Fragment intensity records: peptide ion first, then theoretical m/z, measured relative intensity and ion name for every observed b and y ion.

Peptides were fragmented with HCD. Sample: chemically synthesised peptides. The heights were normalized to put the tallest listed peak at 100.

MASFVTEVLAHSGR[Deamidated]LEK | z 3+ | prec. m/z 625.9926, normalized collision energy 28
147.1128 9 y_1
203.0849 87 b_2
276.1554 7 y_2
290.1169 31 b_3
389.2395 23 y_3
506.2827 6 y_9++
620.3383 24 y_11++
670.8621 97 y_12++
690.3781 25 y_6
720.3963 76 y_13++
793.9305 28 y_14++
827.4370 26 y_7
837.4465 100 y_15++
872.9650 60 y_16++
898.4741 34 y_8
1011.5582 32 y_9
1110.6266 7 y_10
1340.7168 9 y_12

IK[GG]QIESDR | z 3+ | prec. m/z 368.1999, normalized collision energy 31
175.1190 82 y_1
290.1459 9 y_2
356.2292 19 b_2
377.1779 100 y_3
484.2878 73 b_3
506.2205 85 y_4
619.3046 22 y_5
747.3632 13 y_6

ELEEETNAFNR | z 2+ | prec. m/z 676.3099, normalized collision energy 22
175.1190 14 y_1
243.1339 42 b_2
289.1619 42 y_2
372.1765 24 b_3
436.2303 62 y_3
490.7253 8 y_8++
501.2191 15 b_4
507.2674 39 y_4
555.2465 31 y_9++
611.7886 7 y_10++
621.3104 56 y_5
630.2617 17 b_5
722.3580 100 y_6
731.3094 7 b_6
845.3523 3 b_7
851.4006 66 y_7
916.3894 8 b_8
980.4432 69 y_8
1063.4579 4 b_9
1109.4858 56 y_9
1177.5007 2 b_10

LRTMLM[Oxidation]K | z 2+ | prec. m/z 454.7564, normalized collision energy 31
147.1128 47 y_1
251.6440 3 b_4++
270.1924 8 b_2
294.1482 17 y_2
308.1860 4 b_5++
371.2401 4 b_3
502.2806 40 b_4
615.3647 100 b_5
639.3204 5 y_5
762.4001 21 b_6

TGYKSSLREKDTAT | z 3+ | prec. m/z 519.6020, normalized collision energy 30
120.0655 69 y_1
159.0764 18 b_2
191.1026 16 y_2
322.1397 7 b_3
447.2456 11 b_8++
450.2347 26 b_4
467.2536 18 y_8++
510.7697 4 y_9++
511.7669 4 b_9++
537.2667 5 b_5
554.2856 36 y_10++
575.8144 12 b_10++
618.3331 49 y_11++
633.3279 57 b_11++
683.8517 33 b_12++
699.8648 30 y_12++
719.3702 100 b_13++
728.3755 34 y_13++
1107.5641 3 y_10

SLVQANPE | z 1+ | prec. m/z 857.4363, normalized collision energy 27
201.1234 19 b_2
245.1132 73 y_2
300.1918 22 b_3
359.1561 33 y_3
428.2504 28 b_4
430.1932 7 y_4
499.2875 79 b_5
558.2518 17 y_5
613.3304 100 b_6
657.3203 8 y_6
710.3832 4 b_7

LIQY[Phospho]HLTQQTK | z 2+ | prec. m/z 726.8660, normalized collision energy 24
147.1128 12 y_1
227.1754 14 b_2
248.1605 20 y_2
355.2340 13 b_3
376.2191 12 y_3
504.2776 13 y_4
549.7526 6 y_8++
598.2637 12 b_4
603.2894 3 b_9++
605.3253 18 y_5
613.7819 100 y_9++
653.8132 12 b_10++
670.3239 39 y_10++
735.3226 13 b_5
848.4066 22 b_6
855.4683 28 y_7
949.4543 13 b_7
1077.5128 14 b_8
1098.4979 30 y_8
1205.5714 16 b_9
1226.5565 19 y_9
1306.6191 6 b_10

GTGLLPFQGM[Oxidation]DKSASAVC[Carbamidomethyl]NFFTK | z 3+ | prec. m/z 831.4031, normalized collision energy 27
248.1605 2 y_2
329.1819 16 b_4
395.2289 1 y_3
442.2660 11 b_5
816.3709 4 y_6
839.8818 4 y_15++
903.9111 3 y_16++
915.4393 3 y_7
977.4453 3 y_17++
986.4764 2 y_8
1025.9717 100 y_18++
1073.5084 4 y_9
1082.5137 16 y_19++
1167.5665 3 y_21++
1231.5776 3 y_11

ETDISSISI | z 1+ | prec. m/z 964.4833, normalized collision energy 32
219.1339 26 y_2
231.0975 11 b_2
346.1245 100 b_3
459.2086 49 b_4
546.2406 17 b_5
633.2726 19 b_6
746.3567 7 b_7

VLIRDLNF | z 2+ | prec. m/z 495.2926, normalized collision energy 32
166.0863 39 y_1
213.1598 24 b_2
280.1292 7 y_2
299.1896 2 b_5++
482.3449 5 b_4
597.3719 25 b_5
664.3413 17 y_5
710.4559 27 b_6
777.4254 100 y_6
824.4988 63 b_7
890.5094 36 y_7

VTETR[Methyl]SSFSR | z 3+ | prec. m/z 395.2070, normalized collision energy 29
175.1190 5 y_1
201.1234 4 b_2
409.2194 1 y_3
427.7276 27 y_7++
492.2489 38 y_8++
496.2514 2 y_4
542.7727 100 y_9++
583.2834 7 y_5

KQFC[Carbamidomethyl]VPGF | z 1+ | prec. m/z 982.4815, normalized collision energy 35
166.0863 3 y_1
223.1077 5 y_2
257.1608 34 b_2
320.1605 100 y_3
404.2292 38 b_3
419.2289 12 y_4
564.2599 41 b_4
663.3283 100 b_5
760.3810 3 b_6